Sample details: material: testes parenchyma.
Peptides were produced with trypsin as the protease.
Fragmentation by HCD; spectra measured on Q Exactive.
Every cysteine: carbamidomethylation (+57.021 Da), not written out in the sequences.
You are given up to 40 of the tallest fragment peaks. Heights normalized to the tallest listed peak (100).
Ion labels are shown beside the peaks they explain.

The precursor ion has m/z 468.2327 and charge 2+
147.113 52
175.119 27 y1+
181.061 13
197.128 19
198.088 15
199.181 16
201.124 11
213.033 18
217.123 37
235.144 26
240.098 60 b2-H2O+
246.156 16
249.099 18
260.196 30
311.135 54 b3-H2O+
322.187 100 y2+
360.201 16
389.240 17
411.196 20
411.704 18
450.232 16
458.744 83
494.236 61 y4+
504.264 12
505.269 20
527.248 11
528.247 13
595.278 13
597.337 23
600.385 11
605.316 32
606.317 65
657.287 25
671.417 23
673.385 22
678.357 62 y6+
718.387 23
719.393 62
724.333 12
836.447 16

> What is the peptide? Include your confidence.
EQALGDFR - almost certain

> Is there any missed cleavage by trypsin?
Zero.

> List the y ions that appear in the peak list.
y1, y2, y4 and y6.

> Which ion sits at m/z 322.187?
m/z 322.187 is identified as y2+, representing the last 2 residues (FR), charge 1+.

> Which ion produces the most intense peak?
m/z 322.187 is identified as y2+, representing the last 2 residues (FR), charge 1+.